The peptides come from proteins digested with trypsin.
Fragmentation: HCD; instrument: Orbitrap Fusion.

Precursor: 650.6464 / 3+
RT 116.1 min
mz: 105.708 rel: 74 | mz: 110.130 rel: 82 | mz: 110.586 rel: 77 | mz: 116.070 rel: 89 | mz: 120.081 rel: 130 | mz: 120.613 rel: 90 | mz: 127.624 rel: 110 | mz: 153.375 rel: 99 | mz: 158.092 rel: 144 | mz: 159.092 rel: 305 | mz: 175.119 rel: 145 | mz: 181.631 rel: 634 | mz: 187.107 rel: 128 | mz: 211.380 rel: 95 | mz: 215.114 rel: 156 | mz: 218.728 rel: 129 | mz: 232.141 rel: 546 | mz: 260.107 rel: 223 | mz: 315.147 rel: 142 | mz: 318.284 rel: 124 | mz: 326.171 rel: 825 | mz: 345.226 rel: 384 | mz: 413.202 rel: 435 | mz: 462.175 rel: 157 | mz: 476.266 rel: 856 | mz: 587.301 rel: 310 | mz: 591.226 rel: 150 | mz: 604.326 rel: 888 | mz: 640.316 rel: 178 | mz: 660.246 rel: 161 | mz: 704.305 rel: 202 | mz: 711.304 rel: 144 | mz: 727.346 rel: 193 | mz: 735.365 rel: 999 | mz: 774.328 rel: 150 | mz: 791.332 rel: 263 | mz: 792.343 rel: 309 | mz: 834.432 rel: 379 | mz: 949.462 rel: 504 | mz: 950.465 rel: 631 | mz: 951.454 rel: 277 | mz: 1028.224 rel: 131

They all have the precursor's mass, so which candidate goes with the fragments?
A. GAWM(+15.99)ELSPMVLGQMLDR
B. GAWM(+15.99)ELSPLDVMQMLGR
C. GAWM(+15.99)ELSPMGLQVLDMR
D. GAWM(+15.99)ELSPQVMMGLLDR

B

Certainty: 99%
What each peak is: 158.092 [y1-NH3]; 159.092 [W immonium]; 175.119 [y1]; 215.114 [y2-NH3]; 232.141 [y2]; 260.107 [internal MQ]; 315.147 [b3]; 326.171 [internal PLD]; 345.226 [y3]; 413.202 [internal SPLD]; 462.175 [b4]; 476.266 [y4]; 587.301 [y5-NH3]; 591.226 [b5]; 604.326 [y5]; 704.305 [b6]; 727.346 [b7-CH4SO]; 735.365 [y6]; 791.332 [b7]; 834.432 [y7]; 949.462 [y8]